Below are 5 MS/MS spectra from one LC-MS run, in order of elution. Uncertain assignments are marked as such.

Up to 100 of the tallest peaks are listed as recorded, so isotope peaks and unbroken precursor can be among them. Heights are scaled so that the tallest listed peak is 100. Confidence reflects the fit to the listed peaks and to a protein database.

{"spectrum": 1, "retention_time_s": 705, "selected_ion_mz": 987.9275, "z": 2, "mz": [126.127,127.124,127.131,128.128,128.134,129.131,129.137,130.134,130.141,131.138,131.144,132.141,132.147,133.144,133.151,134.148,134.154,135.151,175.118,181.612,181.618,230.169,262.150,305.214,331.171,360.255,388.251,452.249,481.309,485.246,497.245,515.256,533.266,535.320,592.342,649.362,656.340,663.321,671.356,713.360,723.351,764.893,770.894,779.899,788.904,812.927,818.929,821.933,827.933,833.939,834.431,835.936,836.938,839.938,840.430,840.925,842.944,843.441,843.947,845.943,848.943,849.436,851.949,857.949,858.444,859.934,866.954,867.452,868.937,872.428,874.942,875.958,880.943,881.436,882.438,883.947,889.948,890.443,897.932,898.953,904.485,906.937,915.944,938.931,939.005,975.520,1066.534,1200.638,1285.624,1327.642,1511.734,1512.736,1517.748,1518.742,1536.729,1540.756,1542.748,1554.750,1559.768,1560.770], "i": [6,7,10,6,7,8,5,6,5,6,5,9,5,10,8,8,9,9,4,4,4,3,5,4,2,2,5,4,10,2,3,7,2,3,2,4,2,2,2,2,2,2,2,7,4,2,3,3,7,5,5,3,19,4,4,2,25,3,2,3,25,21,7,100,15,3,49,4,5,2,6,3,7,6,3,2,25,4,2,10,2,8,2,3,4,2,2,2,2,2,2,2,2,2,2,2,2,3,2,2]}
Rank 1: (+304.21)-M(+15.99)FGGPGTAS(+79.97)RPSS(+79.97)SR
Match probability: 0.45
Runners-up: (+304.21)-M(+15.99)FGGPGT(+79.97)ASRPSS(+79.97)SR, probability 0.20; (+304.21)-M(+15.99)FGGPGTAS(+79.97)RPS(+79.97)SSR, probability 0.10; (+304.21)-M(+15.99)FGGPGT(+79.97)AS(+79.97)RPSSSR, probability 0.05
Same sequence; the site is what is uncertain.
Measured neutral mass: 1973.840 Da
Ion assignments, assuming the first: 133.144 (reporter) | 127.131 (reporter) | 134.154 (reporter) | 132.141 (reporter) | 135.151 (reporter) | 134.148 (reporter) | 133.151 (reporter) | 129.131 (reporter) | 127.124 (reporter) | 515.256 (y5-H3PO4+) | 128.134 (reporter) | 131.138 (reporter) | 126.127 (reporter) | 130.134 (reporter) | 128.128 (reporter) | 129.137 (reporter) | 130.141 (reporter) | 132.147 (reporter) | 131.144 (reporter) | 262.150 (y2+) | 175.118 (y1+) | 452.249 (b1+) | 305.214 (tag ion) | 649.362 (b4-CH4SO+) | 535.320 (b2-CH4SO+) | 938.931 (prec-H3PO4++) | 592.342 (b3-CH4SO+) | 331.171 (y3-H3PO4+) | 713.360 (b4+) | 671.356 (y6-H3PO4+) | 904.485 (b7-CH4SO+) | 975.520 (b8-CH4SO+) | 656.340 (b3+)

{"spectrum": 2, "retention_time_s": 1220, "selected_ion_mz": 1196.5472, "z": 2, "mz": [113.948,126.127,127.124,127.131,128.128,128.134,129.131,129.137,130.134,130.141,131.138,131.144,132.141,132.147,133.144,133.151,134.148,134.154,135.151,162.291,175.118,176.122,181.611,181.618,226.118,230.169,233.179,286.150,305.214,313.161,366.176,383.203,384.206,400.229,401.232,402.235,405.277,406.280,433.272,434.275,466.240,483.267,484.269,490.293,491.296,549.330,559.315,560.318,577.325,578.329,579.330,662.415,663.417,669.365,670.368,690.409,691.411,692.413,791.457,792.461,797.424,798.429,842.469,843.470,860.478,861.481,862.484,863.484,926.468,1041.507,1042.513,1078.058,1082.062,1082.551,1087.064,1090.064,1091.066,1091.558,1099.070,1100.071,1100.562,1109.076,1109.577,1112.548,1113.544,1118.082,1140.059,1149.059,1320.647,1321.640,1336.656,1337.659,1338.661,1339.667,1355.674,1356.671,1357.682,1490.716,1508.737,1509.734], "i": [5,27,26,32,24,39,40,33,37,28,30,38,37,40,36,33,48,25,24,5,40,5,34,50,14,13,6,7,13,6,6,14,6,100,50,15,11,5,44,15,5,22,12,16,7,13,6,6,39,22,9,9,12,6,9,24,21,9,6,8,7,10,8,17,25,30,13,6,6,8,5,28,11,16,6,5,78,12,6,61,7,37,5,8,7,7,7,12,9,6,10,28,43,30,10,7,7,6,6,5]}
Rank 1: (+304.21)-QGSITS(+79.97)PQANEQSVT(+79.97)PQR
Match probability: 0.98
Precursor mass error: +0.2 ppm
Measured neutral mass: 2391.080 Da
Order taken from the database: S6-T15, P16-Q17
Ion assignments: 400.229 (y3+) | 401.232 (y3+ 13C) | 134.148 (reporter) | 433.272 (b1+) | 129.131 (reporter) | 132.147 (reporter) | 175.118 (y1+) | 128.134 (reporter) | 577.325 (b3+) | 131.144 (reporter) | 132.141 (reporter) | 130.134 (reporter) | 133.144 (reporter) | 129.137 (reporter) | 133.151 (reporter) | 127.131 (reporter) | 131.138 (reporter) | 130.141 (reporter) | 126.127 (reporter) | 127.124 (reporter) | 134.154 (reporter) | 860.478 (b6-H3PO4+) | 135.151 (reporter) | 690.409 (b4+) | 128.128 (reporter) | 578.329 (b3+ 13C) | 483.267 (y4-H3PO4+) | 691.411 (b4+ 13C) | 490.293 (b2+) | 434.275 (b1+ 13C) | 402.235 (y3+ 13C2) | 383.203 (y3-NH3+) | 549.330 (a3+) | 305.214 (tag ion) | 484.269 (y4-H3PO4+ 13C) | 405.277 (a1+) | 1336.656 (y12-H3PO4+) | 662.415 (a4+) | 692.413 (b4+ 13C2) | 579.330 (b3+ 13C2) | 491.296 (b2+ 13C) | 797.424 (y7-H3PO4+) | 286.150 (y2-NH3+) | 791.457 (b5+) | 669.365 (y6-H3PO4+) | 559.315 (b3-H2O+) | 384.206 (y3-NH3+ 13C) | 926.468 (y8-H3PO4+) | 176.122 (y1+ 13C) | 406.280 (a1+ 13C)

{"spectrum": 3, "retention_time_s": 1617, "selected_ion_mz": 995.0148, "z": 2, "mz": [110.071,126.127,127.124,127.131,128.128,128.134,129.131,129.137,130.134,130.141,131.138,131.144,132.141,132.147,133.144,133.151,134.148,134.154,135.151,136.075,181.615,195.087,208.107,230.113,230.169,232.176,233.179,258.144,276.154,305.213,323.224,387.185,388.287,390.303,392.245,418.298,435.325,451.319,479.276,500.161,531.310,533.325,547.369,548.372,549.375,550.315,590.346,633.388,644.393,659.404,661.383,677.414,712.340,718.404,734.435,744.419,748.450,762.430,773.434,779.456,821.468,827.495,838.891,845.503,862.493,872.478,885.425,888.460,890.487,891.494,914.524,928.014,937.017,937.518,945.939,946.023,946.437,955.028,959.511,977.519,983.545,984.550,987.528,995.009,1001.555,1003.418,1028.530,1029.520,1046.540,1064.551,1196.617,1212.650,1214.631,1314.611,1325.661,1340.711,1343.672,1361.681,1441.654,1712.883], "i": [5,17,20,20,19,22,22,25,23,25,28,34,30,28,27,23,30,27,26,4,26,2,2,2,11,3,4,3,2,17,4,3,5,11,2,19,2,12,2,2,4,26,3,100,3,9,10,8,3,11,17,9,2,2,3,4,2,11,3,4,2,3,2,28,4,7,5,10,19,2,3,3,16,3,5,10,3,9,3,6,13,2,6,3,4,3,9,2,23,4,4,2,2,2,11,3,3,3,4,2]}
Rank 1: (+304.21)-IDGATQSS(+79.97)PAEPK(+304.21)
Match probability: 0.95
Precursor mass error: +1.9 ppm
Measured neutral mass: 1988.015 Da
Order taken from the database: none
Ion assignments: 548.372 (y2+) | 131.144 (reporter) | 132.141 (reporter) | 134.148 (reporter) | 845.503 (y5+) | 131.138 (reporter) | 132.147 (reporter) | 133.144 (reporter) | 134.154 (reporter) | 533.325 (b2+) | 135.151 (reporter) | 130.141 (reporter) | 129.137 (reporter) | 130.134 (reporter) | 133.151 (reporter) | 1046.540 (b8-H3PO4+) | 128.134 (reporter) | 129.131 (reporter) | 127.124 (reporter) | 127.131 (reporter) | 128.128 (reporter) | 418.298 (b1+) | 890.487 (b6+) | 305.213 (tag ion) | 126.127 (reporter) | 661.383 (b4+) | 451.319 (y1+) | 762.430 (b5+) | 659.404 (y3-H2O+) | 390.303 (a1+) | 946.023 (prec-H3PO4++) | 590.346 (b3+) | 677.414 (y3+) | 633.388 (a4+) | 872.478 (b6-H2O+) | 977.519 (b7+) | 744.419 (b5-H2O+) | 1001.555 (y7-H3PO4+) | 1441.654 (b11+) | 862.493 (a6+) | 734.435 (a5+) | 1343.672 (b11-H3PO4+) | 914.524 (y6-H3PO4+) | 959.511 (b7-H2O+) | 995.009 (prec++) | 549.375 (y2+ 13C) | 827.495 (y5-H2O+) | 748.450 (y4+) | 891.494 (b6+ 13C) | 1214.631 (b10-H3PO4+) | 230.113 (internal-TQ)

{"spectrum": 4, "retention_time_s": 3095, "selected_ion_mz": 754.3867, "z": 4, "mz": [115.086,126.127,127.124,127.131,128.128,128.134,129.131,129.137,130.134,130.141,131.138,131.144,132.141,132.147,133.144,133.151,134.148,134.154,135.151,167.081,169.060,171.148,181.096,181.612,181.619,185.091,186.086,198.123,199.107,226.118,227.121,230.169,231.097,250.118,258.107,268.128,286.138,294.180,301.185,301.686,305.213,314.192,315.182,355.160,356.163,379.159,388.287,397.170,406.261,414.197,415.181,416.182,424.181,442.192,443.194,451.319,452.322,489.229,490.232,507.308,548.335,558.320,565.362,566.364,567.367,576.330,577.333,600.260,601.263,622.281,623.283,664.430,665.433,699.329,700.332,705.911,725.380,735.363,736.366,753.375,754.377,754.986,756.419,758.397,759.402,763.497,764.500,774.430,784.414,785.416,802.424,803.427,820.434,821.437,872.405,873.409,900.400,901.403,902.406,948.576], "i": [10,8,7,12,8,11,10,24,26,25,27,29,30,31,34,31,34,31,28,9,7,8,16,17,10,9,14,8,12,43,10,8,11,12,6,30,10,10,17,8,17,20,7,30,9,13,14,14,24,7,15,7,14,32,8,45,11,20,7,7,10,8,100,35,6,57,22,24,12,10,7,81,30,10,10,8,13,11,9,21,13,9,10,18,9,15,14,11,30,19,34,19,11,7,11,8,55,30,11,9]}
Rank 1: (+304.21)-TTS(+79.97)PEPQESPTLPSTEGQVVNK(+304.21)
Match probability: 0.85
Precursor mass error: +1.2 ppm
Measured neutral mass: 3013.518 Da
Order taken from the database: S3-E5, P6-E16, G17-Q18
Ion assignments: 565.362 (y2+) | 664.430 (y3+) | 576.330 (b3-H3PO4+) | 900.400 (b5+) | 451.319 (y1+) | 566.364 (y2+ 13C) | 802.424 (b5-H3PO4+) | 133.144 (reporter) | 134.148 (reporter) | 442.192 (internal-PQES) | 134.154 (reporter) | 133.151 (reporter) | 132.147 (reporter) | 901.403 (b5+ 13C) | 665.433 (y3+ 13C) | 132.141 (reporter) | 268.128 (internal-SPT-H2O) | 355.160 (internal-EPQ) | 131.144 (reporter) | 135.151 (reporter) | 131.138 (reporter) | 130.134 (reporter) | 130.141 (reporter) | 600.260 (internal-PSTEGQ) | 406.261 (b1+) | 129.137 (reporter) | 577.333 (b3-H3PO4+ 13C) | 803.427 (b5-H3PO4+ 13C) | 305.213 (tag ion) | 763.497 (y4+) | 415.181 (internal-ESPT) | 764.500 (y4+ 13C) | 127.131 (reporter) | 601.263 (internal-PSTEGQ 13C) | 128.134 (reporter) | 902.406 (b5+ 13C2) | 872.405 (a5+) | 452.322 (y1+ 13C) | 548.335 (y2-NH3+) | 129.131 (reporter) | 286.138 (internal-SPT) | 356.163 (internal-EPQ 13C) | 948.576 (y6+) | 443.194 (internal-PQES 13C) | 128.128 (reporter) | 126.127 (reporter) | 873.409 (a5+ 13C) | 507.308 (b2+) | 416.182 (internal-ESPT 13C) | 414.197 (internal-EGQV) | 127.124 (reporter) | 567.367 (y2+ 13C2)

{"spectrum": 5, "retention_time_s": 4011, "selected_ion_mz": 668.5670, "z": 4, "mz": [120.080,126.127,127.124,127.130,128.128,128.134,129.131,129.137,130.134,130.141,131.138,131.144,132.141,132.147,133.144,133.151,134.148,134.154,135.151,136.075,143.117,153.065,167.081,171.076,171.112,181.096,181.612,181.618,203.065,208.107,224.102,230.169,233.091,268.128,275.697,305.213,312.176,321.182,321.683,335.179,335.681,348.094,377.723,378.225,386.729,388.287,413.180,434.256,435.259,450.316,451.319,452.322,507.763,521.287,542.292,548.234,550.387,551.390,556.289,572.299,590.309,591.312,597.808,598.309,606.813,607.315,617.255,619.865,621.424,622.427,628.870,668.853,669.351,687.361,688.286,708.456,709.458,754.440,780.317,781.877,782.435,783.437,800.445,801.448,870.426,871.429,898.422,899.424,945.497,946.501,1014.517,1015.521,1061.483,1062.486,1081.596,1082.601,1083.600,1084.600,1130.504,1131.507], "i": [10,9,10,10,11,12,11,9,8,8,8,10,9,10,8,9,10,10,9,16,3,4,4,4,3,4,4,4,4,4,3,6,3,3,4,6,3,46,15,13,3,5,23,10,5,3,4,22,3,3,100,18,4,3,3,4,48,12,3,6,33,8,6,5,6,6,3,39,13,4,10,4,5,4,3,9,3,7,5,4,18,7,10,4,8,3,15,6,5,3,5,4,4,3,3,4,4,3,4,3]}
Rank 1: (+304.21)-ESS(+79.97)PLYS(+79.97)PTFSDSTSAVK(+304.21)
Match probability: 0.95
Precursor mass error: +0.9 ppm
Measured neutral mass: 2670.239 Da
Order taken from the database: P4-L5, S7-T14
Ion assignments: 451.319 (y1+) | 550.387 (y2+) | 590.309 (b3-H3PO4+) | 434.256 (b1+) | 452.322 (y1+ 13C) | 136.075 (imm Y) | 898.422 (b5+) | 621.424 (y3+) | 128.134 (reporter) | 551.390 (y2+ 13C) | 129.131 (reporter) | 128.128 (reporter) | 131.144 (reporter) | 127.130 (reporter) | 800.445 (b5-H3PO4+) | 120.080 (imm F) | 127.124 (reporter) | 134.148 (reporter) | 132.147 (reporter) | 134.154 (reporter) | 708.456 (y4+) | 132.141 (reporter) | 126.127 (reporter) | 129.137 (reporter) | 133.151 (reporter) | 135.151 (reporter) | 870.426 (a5+) | 130.134 (reporter) | 131.138 (reporter) | 133.144 (reporter) | 130.141 (reporter) | 591.312 (b3-H3PO4+ 13C) | 305.213 (tag ion) | 899.424 (b5+ 13C) | 1130.504 (b7-H3PO4+) | 687.361 (b4-H3PO4+) | 801.448 (b5-H3PO4+ 13C) | 275.697 (y2++) | 203.065 (internal-SD) | 548.234 (internal-PTFSD) | 622.427 (y3+ 13C) | 1061.483 (b6+) | 521.287 (b2+) | 435.259 (b1+ 13C) | 709.458 (y4+ 13C) | 688.286 (b3+) | 871.429 (a5+ 13C) | 1131.507 (b7-H3PO4+ 13C) | 143.117 (internal-AV-CO) | 171.112 (internal-AV) | 1062.486 (b6+ 13C)

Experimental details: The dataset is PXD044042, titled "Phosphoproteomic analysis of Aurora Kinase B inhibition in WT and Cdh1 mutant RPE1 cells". The biological material was derived from Homo sapiens. The sample: strain: RPE1; material: cells; tmt mix: wild type and Cdh1 mutant, barasertib and untreated. Enzyme: trypsin. Peptides were fragmented with HCD and the spectra were recorded on Orbitrap Eclipse.